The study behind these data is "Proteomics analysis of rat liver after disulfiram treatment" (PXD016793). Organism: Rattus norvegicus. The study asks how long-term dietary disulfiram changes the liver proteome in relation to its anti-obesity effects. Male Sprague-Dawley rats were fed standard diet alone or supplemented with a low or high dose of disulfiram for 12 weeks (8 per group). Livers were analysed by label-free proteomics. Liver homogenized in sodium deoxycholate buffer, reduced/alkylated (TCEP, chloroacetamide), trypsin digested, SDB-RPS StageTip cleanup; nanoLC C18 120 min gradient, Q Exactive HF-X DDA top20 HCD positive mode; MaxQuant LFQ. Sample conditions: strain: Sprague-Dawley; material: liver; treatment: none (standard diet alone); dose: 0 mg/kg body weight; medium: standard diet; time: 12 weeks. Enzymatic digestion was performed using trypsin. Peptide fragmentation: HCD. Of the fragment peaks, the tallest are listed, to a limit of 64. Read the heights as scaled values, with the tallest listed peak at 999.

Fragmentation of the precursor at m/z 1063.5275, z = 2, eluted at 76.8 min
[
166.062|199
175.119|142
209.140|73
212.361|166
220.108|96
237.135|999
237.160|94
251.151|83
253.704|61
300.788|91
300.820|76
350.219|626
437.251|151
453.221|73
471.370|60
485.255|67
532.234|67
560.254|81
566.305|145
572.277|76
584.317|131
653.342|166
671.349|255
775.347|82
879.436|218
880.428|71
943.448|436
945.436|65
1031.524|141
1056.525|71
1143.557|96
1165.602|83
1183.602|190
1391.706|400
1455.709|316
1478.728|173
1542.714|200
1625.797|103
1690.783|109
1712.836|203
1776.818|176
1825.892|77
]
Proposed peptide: VHLSFSPSQSLPASQTHM[+15.9949]R (confidence 99%)
Theoretical neutral mass: 2125.0375 Da; Precursor error: +1.4 ppm; Backbone bonds with an ion: 11 of 18; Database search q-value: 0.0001; Residues whose order the peaks leave open: V1-H2, P7-Q9, P12-A13, S14-Q15, T16-M18
Fragment annotation: 175.119 y1, 209.140 a2, 237.135 b2, 251.151 int. HL, 350.219 b3, 437.251 b4, 560.254 y4, 566.305 b5-H2O, 572.277 y10++, 584.317 b5, 653.342 b6-H2O, 671.349 b6, 775.347 y6, 879.436 y8-CH4SO, 943.448 y8, 1031.524 p-CH4SO++, 1056.525 y9, 1143.557 y10, 1165.602 b11-H2O, 1183.602 b11, 1391.706 y13-CH4SO, 1455.709 y13, 1478.728 y14-CH4SO, 1542.714 y14, 1625.797 y15-CH4SO, 1712.836 y16-CH4SO, 1776.818 y16